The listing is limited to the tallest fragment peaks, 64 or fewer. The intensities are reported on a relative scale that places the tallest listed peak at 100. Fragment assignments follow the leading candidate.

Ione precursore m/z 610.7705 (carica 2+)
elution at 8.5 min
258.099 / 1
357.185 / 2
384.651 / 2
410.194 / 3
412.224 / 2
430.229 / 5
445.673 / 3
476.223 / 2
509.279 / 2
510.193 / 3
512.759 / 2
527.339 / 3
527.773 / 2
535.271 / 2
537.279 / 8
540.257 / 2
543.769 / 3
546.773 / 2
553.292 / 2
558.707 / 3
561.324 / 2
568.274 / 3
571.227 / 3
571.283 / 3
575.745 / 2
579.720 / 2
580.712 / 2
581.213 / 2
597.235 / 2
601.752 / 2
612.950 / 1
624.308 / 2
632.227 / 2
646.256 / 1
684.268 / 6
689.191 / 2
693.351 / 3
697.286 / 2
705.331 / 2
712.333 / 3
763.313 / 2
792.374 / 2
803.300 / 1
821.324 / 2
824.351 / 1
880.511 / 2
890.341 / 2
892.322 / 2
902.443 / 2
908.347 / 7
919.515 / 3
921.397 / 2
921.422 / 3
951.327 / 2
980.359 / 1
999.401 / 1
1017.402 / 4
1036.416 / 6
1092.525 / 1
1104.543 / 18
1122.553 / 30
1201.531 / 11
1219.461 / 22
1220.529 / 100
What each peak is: y4 (430.23); y5 +S(ph) (597.24); y6 +S (684.27); y7 +H (821.32); y8 +S (908.35); y9 +Q (1036.42); b5 (537.28); b6 +S (624.31); b9 +S(ph)PE (1017.40); y4-H2O (412.22); y7-H2O (803.30); y8-H2O (890.34); y8-H2O(2+) (445.67); y9-NH3(2+) (510.19); b9-H2O (999.40); parent-H2O(2+) (601.75); parent (1220.53)
Top hit: ALQSHSS(ph)PEGK
How sure: very high
Precursor mass error: +2.5 ppm
Explained intensity: 48%
From protein: Probable thioesterase PNKD (PNKD, Q8N490)
Position in protein: 40-50
Measured neutral mass: 1219.526 Da
Order not fixed by the main ion series: A1-L2, P8-E9, G10-K11

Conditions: The biological source of the sample is Homo sapiens. Experimental condition: strain: HEK293T; material: cell lysate; extract: TiO2 phosphopeptide enrichment. Peptides were generated by digestion with trypsin.